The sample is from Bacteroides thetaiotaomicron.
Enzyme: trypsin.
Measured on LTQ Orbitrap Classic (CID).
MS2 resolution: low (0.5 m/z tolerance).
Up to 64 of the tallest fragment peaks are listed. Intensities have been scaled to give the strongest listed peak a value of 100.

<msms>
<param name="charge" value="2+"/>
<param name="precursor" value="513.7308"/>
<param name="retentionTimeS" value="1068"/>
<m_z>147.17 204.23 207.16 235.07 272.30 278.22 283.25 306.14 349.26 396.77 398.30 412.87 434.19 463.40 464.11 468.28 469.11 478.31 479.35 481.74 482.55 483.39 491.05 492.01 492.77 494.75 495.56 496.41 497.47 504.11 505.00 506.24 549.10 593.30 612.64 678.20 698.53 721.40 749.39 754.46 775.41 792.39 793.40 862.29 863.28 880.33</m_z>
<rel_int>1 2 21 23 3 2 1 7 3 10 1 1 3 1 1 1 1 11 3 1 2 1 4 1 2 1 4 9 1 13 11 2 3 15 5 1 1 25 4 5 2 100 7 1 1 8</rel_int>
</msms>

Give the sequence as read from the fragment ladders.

For the precursor at m/z 513.7308 in charge state 2+, the neutral mass is 1025.447 Da.

y series, read from the C-terminus, starting from water plus a proton (19.018):
y1 147.17: +128.15 = K/Q
y3 349.26: +202.09 = maybe A + M, or C + V, or D + S, or T + T; order not shown
y4 478.31: +129.05 = E
y5 593.30: +114.99 = D
y6 721.40: +128.10 = K/Q
y7 792.39: +70.99 = A
The whole peptide (MH+) lies 234.06 above the last y ion, matching unidentified residues

b series, reading in from the N-terminus, initial value a proton (1.007):
b? 235.07: +234.06 = unidentified residues
b? 306.14: +71.07 = A
b? 434.19: +128.05 = K/Q
b? 749.39: +315.20 = maybe E + W; order not shown
b? 880.33: +130.94 = M
(MH+ - H2O) less the final b ion: 128.11 = K/Q

b 749.39 plus y 349.26 differs from the neutral mass plus two protons by 71.19 = A

Sequence with mass gaps: [234.06 Da]A(K/Q)DEAM(K/Q).

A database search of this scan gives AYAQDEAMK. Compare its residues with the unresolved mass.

- AY: calculated 234.100, observed 234.06
Calculated mass 1025.449 Da; observed 1025.447 Da.

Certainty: confident
Identified fragments: [(147.17, "y1+"), (207.16, "a2+"), (235.07, "b2+"), (306.14, "b3+"), (349.26, "y3+"), (396.77, "y7++"), (434.19, "b4+"), (478.31, "y4+"), (479.35, "y4+ isotope"), (593.30, "y5+"), (721.40, "y6+"), (749.39, "b7+"), (792.39, "y7+"), (793.40, "y7+ isotope"), (880.33, "b8+")]